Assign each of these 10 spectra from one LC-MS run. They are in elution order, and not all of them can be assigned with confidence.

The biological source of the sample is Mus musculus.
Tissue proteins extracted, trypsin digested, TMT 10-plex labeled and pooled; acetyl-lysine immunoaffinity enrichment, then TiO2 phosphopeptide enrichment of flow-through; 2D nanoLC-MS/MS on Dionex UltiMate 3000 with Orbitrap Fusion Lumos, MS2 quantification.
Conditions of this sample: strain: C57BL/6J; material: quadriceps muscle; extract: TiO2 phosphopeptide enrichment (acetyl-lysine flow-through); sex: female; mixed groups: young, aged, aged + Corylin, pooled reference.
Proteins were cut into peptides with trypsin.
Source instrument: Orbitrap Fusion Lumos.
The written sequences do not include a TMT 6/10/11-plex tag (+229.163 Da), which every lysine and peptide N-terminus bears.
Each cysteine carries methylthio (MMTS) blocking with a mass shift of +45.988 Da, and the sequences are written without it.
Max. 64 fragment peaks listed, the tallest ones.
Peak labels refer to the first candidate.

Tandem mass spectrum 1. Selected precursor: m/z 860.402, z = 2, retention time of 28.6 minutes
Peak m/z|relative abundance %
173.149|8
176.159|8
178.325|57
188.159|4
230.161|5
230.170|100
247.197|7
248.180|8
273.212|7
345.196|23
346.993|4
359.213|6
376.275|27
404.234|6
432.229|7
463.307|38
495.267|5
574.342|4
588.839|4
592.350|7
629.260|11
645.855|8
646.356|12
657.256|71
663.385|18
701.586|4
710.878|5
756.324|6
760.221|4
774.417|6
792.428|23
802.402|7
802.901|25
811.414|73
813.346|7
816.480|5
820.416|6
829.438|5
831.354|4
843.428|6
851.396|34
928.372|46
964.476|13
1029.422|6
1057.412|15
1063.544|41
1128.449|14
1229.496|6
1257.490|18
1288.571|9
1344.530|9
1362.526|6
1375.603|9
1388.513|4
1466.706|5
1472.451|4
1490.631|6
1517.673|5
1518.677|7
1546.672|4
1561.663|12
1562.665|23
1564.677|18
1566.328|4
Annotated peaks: y1 376.275, y2 463.307, y3 592.350, y4 663.385, y5 792.428, y7 964.476, y8 1063.544, y10 1375.603, b1 345.196, b3 657.256, b4 756.324, b5 813.346, b6 928.372, b7 1057.412, b8 1128.449, b9 1257.490, b10 1344.530, y3-H2O 574.342, y4-NH3 646.356, y5-H2O 774.417, a3 629.260, a7 1029.422, a9 1229.496, parent-H2O 2+ 851.396, tag ion 230.170
Possible peptides:
  DCYVGDEAQ[+0.9840]SK	firm, 99%

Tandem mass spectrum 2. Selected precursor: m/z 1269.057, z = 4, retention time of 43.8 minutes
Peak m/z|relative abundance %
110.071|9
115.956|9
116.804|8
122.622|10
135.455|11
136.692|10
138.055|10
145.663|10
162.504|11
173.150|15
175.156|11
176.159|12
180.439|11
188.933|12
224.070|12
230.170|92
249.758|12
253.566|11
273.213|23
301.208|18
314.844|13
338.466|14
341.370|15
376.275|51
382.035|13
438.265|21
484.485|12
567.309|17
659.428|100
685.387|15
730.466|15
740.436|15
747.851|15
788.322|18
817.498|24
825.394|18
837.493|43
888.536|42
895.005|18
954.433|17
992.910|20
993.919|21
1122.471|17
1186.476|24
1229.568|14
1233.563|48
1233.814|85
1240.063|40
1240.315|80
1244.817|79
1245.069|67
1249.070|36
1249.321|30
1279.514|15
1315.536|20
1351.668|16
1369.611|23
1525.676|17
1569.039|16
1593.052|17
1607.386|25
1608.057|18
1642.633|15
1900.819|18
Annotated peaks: y1 376.275, y4 659.428, y5 730.466, y6 817.498, y7 888.536, y12 2+ 837.493, y13 2+ 895.005, b1 301.208, b2 438.265, b3 567.309, b5 825.394, b6 954.433, b14 2+ 992.910, b17 2+ 1186.476, b19 2+ 1279.514, a1 273.213, immonium H 110.071, tag ion 230.170
Possible peptides:
  AHEEEEEEEEENRDEEEGEATT[+79.9663]EEDDKEEAVASAPSVK selected as M+1	tentative, 45%
  AHEEEEEEEEENRDEEEGEAT[+79.9663]TEEDDKEEAVASAPSVK selected as M+1	tentative, 45%
The doubt is over which residue is modified.

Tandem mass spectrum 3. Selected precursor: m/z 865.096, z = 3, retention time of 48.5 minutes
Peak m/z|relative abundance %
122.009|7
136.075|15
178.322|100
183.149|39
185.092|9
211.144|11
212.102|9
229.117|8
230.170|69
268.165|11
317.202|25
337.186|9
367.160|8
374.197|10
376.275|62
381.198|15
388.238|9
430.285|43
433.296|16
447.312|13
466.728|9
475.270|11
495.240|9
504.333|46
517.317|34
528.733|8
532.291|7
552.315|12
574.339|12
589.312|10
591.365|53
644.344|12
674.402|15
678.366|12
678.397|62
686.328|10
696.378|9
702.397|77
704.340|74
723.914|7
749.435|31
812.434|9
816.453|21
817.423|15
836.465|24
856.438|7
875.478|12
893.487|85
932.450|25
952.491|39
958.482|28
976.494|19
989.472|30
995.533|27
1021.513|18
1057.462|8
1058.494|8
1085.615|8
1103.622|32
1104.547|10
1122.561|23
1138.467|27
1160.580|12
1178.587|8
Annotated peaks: y1 376.275, y2 447.312, y3 504.333, y4 591.365, y5 678.397, y6 749.435, y7 836.465, y8 893.487, y10 1103.622, y10 2+ 552.315, b1 317.202, b2 430.285, b3 517.317, b4 574.339, b5 702.397, b7 952.491, y8-H2O 875.478, y10-H2O 1085.615, a5 674.402, internal PI-CO 183.149, internal PI 211.144, internal PIG 268.165, immonium Y 136.075, tag ion 230.170
Possible peptides:
  SLSGQYSCTATN[+0.9840]PIGSASSGAK selected as M+1	tentative, 50%
  SLSGQYSCTATNPIGSASSGAK selected as M+2	tentative, 40%
A deamidated peptide is hard to tell from a heavier isotope of the unmodified one.

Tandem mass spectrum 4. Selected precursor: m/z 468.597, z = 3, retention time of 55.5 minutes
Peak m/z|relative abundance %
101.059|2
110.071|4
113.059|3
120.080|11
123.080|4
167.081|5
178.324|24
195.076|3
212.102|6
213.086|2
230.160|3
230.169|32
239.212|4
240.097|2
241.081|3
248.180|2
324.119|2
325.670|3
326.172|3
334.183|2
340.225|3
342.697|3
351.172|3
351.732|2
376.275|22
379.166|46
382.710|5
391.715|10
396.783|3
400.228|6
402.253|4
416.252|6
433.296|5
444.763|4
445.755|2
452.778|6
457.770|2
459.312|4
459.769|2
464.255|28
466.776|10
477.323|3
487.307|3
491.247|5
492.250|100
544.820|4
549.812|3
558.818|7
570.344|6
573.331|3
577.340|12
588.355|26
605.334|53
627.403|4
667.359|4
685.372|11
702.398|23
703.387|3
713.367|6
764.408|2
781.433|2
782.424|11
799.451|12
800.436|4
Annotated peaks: y1 376.275, y2 459.312, y2 2+ 230.160, y3 588.355, y5 799.451, y5 2+ 400.228, b1 379.166, b2 492.250, b3 605.334, y3-H2O 570.344, y4-NH3 685.372, y4-H2O 2+ 342.697, y5-H2O 781.433, y5-NH3 782.424, y5-NH3 2+ 391.715, a1 351.172, a2 464.255, a3 577.340, internal ET[-18.0106]-H2O 195.076, internal PN 212.102, internal ET[-18.0106] 213.086, tag ion 230.169
Possible peptides:
  CIIPNET[-18.0106]K	tentative, 40%
  CLIPNET[-18.0106]K	tentative, 40%
  CIIPNE[-18.0106]TK	speculative, 10%

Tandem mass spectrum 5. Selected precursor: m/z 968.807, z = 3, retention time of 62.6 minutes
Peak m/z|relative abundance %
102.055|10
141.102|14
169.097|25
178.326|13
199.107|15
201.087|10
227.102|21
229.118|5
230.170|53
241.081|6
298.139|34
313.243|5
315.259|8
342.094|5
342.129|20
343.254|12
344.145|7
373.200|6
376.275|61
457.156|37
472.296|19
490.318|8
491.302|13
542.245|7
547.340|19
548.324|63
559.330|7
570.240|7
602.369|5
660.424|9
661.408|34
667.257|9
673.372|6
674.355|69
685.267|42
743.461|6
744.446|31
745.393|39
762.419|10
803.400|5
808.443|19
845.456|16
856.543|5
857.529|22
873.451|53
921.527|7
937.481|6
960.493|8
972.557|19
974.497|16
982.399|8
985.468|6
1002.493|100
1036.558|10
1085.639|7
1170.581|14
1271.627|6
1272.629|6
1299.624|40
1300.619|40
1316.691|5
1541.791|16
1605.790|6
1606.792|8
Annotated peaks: y1 376.275, y2 491.302, y3 548.324, y4 661.408, y5 808.443, y6 921.527, y7 1036.558, y12 1605.790, y12 2+ 803.400, b1 343.254, b2 472.296, b3 559.330, b4 674.355, b5 745.393, b6 873.451, b7 1002.493, b9 1170.581, b10 1299.624, y5-CH4SO 744.446, y6-CH4SO 857.529, y7-CH4SO 972.557, y8-CH4SO 1085.639, y12-CH4SO 1541.791, b7-NH3 985.468, a1 315.259, a6 845.456, a7 974.497, a10 1271.627, internal PA-CO 141.102, internal PA 169.097, internal EP-CO 199.107, internal AE 201.087, internal EP 227.102, internal DL 229.118, internal EPA 298.139, internal PED 342.129, internal DDL 344.145, internal PEDD 457.156, internal PEDDL 570.240, internal PEDDLD 685.267, immonium E 102.055, tag ion 230.170, a10 isotope 1272.629, b10 isotope 1300.619, y12 isotope 1606.792
Possible peptides:
  IESDAQEPAEPEDDLDIM[+15.9949]LGN[+0.9840]K	firm, 98%

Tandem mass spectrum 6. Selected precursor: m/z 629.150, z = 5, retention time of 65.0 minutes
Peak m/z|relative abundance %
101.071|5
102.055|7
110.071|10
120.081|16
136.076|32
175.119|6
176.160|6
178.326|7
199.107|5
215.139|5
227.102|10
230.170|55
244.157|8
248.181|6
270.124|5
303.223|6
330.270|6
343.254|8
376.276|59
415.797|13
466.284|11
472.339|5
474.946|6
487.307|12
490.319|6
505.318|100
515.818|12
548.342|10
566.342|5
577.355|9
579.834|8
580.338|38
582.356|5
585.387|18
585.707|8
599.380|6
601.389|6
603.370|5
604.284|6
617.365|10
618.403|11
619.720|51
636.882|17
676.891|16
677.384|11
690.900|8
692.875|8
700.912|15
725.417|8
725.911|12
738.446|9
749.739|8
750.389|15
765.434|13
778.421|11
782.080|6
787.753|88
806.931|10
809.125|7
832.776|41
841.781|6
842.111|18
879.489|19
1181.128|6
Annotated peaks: y1 376.276, y2 505.318, y3 618.403, y9 2+ 692.875, y10 2+ 750.389, y11 2+ 806.931, b4 2+ 466.284, b5 2+ 515.818, b6 2+ 580.338, b7 2+ 636.882, b8 2+ 700.912, b9 2+ 765.434, b11 2+ 879.489, b15 3+ 749.739, b16 2+ 1181.128, b16 3+ 787.753, b17 3+ 842.111, y2-H2O 487.307, y2-H2O 2+ 244.157, a1 303.223, immonium Q 101.071, immonium E 102.055, immonium F 120.081, immonium Y 136.076, tag ion 230.170
Possible peptides:
  TNEKVELQELN[+0.9840]DRFANYIEK	good, 90%

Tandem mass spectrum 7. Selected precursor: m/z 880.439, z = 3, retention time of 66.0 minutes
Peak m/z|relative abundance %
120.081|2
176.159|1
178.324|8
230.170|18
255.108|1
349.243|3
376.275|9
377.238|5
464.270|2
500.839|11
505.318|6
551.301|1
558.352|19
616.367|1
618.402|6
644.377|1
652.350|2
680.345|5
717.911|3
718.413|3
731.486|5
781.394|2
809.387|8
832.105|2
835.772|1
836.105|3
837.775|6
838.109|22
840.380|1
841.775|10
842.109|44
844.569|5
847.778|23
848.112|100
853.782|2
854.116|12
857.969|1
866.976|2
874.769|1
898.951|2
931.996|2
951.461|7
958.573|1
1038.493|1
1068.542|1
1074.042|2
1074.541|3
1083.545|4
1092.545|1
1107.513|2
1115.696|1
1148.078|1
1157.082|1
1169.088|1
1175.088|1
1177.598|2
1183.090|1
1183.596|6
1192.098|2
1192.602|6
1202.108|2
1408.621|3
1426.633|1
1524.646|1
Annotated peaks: y1 376.275, y2 505.318, y3 618.402, y4 731.486, y5 844.569, y6 2+ 500.839, y7 1115.696, y7 2+ 558.352, y9 2+ 644.377, y10 2+ 717.911, b1 377.238, b2 464.270, b3 551.301, b4 680.345, b5 809.387, b7 951.461, y14-H3PO4 2+ 866.976, b9-H3PO4 1107.513, b12-H3PO4 1426.633, a1 349.243, a4 652.350, a5 781.394, parent-H3PO4 3+ 847.778, parent-NH3 3+ 874.769, immonium F 120.081, tag ion 230.170, y10 2+ isotope 718.413
Possible peptides:
  FSSQ[+0.9840]EAAS[+79.9663]SFGDDRLLIEK	good, 90%

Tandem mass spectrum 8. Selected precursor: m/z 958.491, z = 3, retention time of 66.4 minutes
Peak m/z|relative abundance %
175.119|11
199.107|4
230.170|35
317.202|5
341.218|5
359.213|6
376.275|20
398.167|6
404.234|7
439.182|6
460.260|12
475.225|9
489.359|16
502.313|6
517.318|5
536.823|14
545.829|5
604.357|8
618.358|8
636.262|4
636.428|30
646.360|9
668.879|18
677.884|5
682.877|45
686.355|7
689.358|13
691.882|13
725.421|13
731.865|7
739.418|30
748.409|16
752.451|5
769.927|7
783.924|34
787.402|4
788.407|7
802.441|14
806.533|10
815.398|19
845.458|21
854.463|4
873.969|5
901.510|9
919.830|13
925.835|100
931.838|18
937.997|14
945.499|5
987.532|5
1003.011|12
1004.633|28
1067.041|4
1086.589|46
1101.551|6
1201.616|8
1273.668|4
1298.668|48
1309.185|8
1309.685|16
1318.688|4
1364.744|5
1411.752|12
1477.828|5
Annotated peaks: y1 175.119, y4 475.225, y6 689.358, y7 802.441, y8 901.510, y10 1086.589, y11 1201.616, y12 1298.668, y13 1411.752, b1 317.202, b2 404.234, b3 517.318, b4 646.360, b5 2+ 502.313, b8 2+ 731.865, b9 2+ 788.407, b6-H3PO4 2+ 536.823, b7-H3PO4 2+ 618.358, b8-H3PO4 1364.744, b8-H3PO4 2+ 682.877, b9-H3PO4 1477.828, b9-H3PO4 2+ 739.418, b11-H3PO4 2+ 845.458, b12-H3PO4 2+ 873.969, b13-H3PO4 2+ 937.997, b14-H3PO4 2+ 987.532, parent-H3PO4 3+ 925.835, internal QVI 341.218, internal PDGQ 398.167, tag ion 230.170
Possible peptides:
  SSLEKS[+79.9663]YELPDGQVITIGNER	firm, 99%

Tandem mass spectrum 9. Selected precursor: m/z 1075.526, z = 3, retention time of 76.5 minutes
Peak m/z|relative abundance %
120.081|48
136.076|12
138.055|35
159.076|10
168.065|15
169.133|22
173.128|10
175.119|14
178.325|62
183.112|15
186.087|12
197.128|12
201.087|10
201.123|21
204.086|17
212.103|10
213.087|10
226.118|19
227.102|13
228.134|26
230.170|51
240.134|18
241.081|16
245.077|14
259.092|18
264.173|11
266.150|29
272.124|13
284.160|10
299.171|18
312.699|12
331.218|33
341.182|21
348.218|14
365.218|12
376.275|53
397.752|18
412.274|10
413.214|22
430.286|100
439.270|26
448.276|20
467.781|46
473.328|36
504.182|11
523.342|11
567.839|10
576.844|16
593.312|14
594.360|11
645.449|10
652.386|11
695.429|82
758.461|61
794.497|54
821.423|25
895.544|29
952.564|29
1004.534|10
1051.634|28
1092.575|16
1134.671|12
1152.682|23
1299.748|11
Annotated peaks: b1 331.218, b2 430.286, b5 695.429, b6 794.497, b7 895.544, b8 952.564, b9 1051.634, b10 1152.682, b11 1299.748, y2-H2O 228.134, y3-H2O 299.171, y4-H2O 413.214, b2-H2O 412.274, b10-H2O 1134.671, internal PPA 266.150, internal VPPA 365.218, immonium F 120.081, tag ion 230.170
Possible peptides:
  TVPPAVTGVTFLSGGQSEEEAS[+79.9663]INLNAIN	speculative, 35%
  TVPPAVTGVTFLSGGQS[+79.9663]EEEASINLNAIN	speculative, 25%
  TVPPAVTGVTFLS[+79.9663]GGQSEEEASINLNAIN	speculative, 25%
The doubt is over which residue is modified.

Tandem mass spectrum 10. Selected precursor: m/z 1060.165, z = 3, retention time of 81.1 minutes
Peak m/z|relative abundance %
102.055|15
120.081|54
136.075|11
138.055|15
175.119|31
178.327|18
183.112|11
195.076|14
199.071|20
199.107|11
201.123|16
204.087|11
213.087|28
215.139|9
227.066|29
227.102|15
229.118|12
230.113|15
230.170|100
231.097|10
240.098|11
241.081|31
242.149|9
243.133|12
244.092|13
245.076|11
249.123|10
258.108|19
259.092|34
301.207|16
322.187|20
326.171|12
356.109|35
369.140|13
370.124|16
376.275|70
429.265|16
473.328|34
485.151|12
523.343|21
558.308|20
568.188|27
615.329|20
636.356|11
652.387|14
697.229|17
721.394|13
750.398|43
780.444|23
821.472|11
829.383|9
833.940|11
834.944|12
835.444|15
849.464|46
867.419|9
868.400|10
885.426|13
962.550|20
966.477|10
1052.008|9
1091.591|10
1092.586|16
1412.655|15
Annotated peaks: y1 175.119, y2 322.187, y6 829.383, b1 301.207, b4 636.356, b5 750.398, b6 849.464, b7 962.550, b8 1091.591, y12-H2O 1412.655, a6 821.472, immonium E 102.055, immonium F 120.081, immonium Y 136.075, tag ion 230.170, b8 isotope 1092.586
Possible peptides:
  ASFTNVIET[+79.9663]QFTVSGLTQN[+0.9840]SQYEFR selected as M+1	speculative, 35%
  ASFTNVIET[+79.9663]QFTVSGLTQNSQYEFR selected as M+2	speculative, 15%
  ASFTNVIET[+79.9663]QFTVSGLTQ[+0.9840]NSQYEFR selected as M+1	speculative, 10%
  ASFTNVIET[+79.9663]Q[+0.9840]FTVSGLTQNSQYEFR selected as M+1	speculative, 10%
A deamidated peptide is hard to tell from a heavier isotope of the unmodified one.